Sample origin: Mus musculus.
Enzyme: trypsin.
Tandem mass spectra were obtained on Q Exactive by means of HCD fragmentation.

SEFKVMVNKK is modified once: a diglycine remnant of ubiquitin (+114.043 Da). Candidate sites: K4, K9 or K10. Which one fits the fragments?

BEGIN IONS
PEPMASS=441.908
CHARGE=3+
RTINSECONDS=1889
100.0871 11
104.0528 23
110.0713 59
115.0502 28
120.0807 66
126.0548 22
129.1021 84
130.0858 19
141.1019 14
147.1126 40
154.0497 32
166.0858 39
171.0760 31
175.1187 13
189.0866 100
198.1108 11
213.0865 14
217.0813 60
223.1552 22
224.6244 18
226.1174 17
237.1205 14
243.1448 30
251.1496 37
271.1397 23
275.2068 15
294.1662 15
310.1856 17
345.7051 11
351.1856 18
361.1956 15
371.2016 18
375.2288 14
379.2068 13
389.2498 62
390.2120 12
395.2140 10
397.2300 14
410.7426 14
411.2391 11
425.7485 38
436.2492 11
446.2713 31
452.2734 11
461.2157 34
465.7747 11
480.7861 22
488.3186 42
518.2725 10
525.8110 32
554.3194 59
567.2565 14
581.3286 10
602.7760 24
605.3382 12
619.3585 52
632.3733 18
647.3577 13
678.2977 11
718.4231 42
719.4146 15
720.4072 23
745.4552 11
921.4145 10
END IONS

The evidence from y4 at 488.3186, y5 at 619.3585 and y6 at 718.4231 fits K4 and not K9. With the modification on K4 there is a fit to y4 at 488.3186, y5 at 619.3585 and y6 at 718.4231; with it on K10 there is not. Assigned site K4: SEFK[+114.0429]VMVNKK.

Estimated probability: 99%
Fragment ions: M immonium = 104.0528 | F immonium = 120.0807 | y1-H2O = 129.1021 | y1-NH3 = 130.0858 | y1 = 147.1126 | a2 = 189.0866 | b2 = 217.0813 | y2 = 275.2068 | y5^2 = 310.1856 | y3 = 389.2498 | y7^2 = 480.7861 | y4 = 488.3186 | y8^2 = 554.3194 | y5 = 619.3585 | y6 = 718.4231